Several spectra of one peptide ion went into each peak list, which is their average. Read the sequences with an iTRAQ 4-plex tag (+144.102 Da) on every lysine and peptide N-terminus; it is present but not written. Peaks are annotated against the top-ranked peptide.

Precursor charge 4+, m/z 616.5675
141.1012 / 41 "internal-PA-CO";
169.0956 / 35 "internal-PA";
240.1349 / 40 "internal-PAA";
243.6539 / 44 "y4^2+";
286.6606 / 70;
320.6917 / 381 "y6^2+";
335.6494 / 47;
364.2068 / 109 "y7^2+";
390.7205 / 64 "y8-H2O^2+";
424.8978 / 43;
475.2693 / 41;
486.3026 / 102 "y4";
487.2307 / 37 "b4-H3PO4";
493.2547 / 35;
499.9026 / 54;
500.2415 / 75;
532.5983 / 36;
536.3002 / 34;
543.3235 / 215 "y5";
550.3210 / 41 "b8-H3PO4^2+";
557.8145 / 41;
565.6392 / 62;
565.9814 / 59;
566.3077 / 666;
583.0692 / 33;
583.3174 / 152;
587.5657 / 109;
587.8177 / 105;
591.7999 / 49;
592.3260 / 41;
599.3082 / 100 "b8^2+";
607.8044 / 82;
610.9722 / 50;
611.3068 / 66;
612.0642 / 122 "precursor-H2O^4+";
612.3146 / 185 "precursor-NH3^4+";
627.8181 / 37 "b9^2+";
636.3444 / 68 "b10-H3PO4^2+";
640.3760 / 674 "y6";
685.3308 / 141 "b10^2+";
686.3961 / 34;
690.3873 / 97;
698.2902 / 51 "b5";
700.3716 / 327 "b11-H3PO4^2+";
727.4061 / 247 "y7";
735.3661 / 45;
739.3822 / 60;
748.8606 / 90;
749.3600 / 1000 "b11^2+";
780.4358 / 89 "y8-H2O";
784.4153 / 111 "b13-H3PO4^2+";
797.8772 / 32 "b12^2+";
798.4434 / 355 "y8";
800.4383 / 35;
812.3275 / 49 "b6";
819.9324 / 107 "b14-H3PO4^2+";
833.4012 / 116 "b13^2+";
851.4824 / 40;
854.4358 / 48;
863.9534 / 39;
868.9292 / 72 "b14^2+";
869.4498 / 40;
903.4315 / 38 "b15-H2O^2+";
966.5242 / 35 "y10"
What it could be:
1. SAS(ph)DINLKGDQPAASPGPTLR | possible, 60%
2. S(ph)ASDINLKGDQPAASPGPTLR | possible, 40%
These differ only in where the modification sits.
Source protein: SH3 and multiple ankyrin repeat domains protein 3 (Shank3, Q4ACU6) | Residues: 373-393 | Taxon: Mus musculus

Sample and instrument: Sample source (organism): Mus musculus. MS/MS fragmentation: HCD.